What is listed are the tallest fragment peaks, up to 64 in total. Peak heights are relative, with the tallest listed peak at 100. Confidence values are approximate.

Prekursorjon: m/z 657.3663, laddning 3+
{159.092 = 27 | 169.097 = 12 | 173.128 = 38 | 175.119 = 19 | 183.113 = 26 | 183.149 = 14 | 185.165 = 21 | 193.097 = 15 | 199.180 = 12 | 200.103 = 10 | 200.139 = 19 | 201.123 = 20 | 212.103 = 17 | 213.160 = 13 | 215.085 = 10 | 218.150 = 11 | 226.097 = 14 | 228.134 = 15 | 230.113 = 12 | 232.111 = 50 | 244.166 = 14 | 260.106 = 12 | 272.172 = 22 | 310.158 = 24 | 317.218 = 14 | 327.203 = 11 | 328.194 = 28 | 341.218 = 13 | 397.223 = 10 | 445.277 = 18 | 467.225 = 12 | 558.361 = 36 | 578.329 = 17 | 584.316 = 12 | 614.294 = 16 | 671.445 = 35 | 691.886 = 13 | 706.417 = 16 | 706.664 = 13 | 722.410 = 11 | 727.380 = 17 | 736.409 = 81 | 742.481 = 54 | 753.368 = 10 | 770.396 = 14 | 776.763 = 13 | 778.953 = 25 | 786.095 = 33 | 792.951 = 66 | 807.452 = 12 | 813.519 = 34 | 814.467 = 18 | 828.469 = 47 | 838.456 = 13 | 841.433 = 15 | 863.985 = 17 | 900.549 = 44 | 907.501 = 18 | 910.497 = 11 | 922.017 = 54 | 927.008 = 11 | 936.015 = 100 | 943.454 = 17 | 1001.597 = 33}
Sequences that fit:
1. NNNKLWAQTSAAILQVAK (99%)
Elemental formula: C87H144N26O26; Intensity explained: 30%; Backbone bonds with an ion: 12 of 17; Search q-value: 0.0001; Protein match: Lethal (3) 80Fj, isoform A (l(3)80Fj, Q7PLL6); Taxon: Drosophila melanogaster
Identified fragments:
m/z 742.481: y7
m/z 900.549: y9
m/z 558.361: y5
m/z 671.445: y6
m/z 813.519: y8
m/z 1001.597: y10
m/z 159.092: immonium W
m/z 201.123: y2-NH3
m/z 200.139: y2-H2O
m/z 445.277: y4
m/z 212.103: internal SAA-H2O
m/z 841.433: b7
m/z 317.218: y3
m/z 770.396: b6
m/z 341.218: internal LQV
m/z 584.316: b5
m/z 230.113: internal SAA
m/z 218.150: y2
m/z 753.368: b6-NH3

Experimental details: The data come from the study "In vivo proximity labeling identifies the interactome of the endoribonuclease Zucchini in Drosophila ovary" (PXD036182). Species: Drosophila melanogaster. Experimental condition: material: ovary; genotype: transgenic Zucchini-TurboID; treatment: bait: Zucchini-TurboID; extract: streptavidin-enriched biotinylated peptides. enzyme=trypsin. MS2 spectra: HCD, acquired on Orbitrap Eclipse.